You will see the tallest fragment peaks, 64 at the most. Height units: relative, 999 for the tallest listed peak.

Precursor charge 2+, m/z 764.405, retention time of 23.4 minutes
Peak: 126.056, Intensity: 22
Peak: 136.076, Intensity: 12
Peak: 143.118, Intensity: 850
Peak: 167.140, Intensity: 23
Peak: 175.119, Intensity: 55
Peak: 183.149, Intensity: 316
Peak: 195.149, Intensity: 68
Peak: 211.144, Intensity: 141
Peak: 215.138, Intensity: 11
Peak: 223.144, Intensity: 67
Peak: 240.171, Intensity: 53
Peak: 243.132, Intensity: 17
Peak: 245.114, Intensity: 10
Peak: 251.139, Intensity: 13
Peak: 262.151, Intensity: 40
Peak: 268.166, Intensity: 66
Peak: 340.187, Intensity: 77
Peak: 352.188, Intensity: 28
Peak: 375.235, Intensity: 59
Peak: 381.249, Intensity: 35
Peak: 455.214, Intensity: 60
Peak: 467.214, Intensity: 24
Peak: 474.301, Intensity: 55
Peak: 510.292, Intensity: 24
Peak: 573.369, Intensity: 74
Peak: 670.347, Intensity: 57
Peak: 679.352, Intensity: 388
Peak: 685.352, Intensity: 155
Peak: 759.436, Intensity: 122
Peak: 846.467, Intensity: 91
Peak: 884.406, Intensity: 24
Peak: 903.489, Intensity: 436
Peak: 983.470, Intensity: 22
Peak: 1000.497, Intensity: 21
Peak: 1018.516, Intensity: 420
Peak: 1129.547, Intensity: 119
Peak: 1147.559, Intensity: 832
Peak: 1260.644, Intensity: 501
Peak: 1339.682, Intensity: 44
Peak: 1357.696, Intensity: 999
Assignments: 175.119 is y1 +R | 262.151 is y2 +S | 375.235 is y3 +L | 474.301 is y4 +V | 573.369 is y5 +V | 759.436 is y7 +GE | 846.467 is y8 +S | 903.489 is y9 +G | 1018.516 is y10 +D | 1147.559 is y11 +E | 1260.644 is y12 +I | 1357.696 is y13 +P | 679.352 is y13^2 | 268.166 is b2 +(cam)-IP | 381.249 is b3 +I | 510.292 is b4 +E | 1000.497 is y10-H2O | 1129.547 is y11-H2O | 1339.682 is y13-H2O | 670.347 is y13-H2O^2 | 143.118 is a1 | 240.171 is a2 | 183.149 is PI-CO internal | 211.144 is PI internal | 215.138 is IE-CO internal | 243.132 is IE internal | 340.187 is PIE internal | 455.214 is PIED internal
First choice: (cam)-IPIEDGSGEVVLSR (leaning)
Measured neutral mass: 1526.795 Da

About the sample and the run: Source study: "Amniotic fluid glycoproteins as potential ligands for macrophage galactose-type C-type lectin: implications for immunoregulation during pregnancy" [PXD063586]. Sample source (organism): Homo sapiens. Sample conditions: material: amniotic fluid. Digestion enzyme: trypsin. MS instrument: Orbitrap Exploris 480.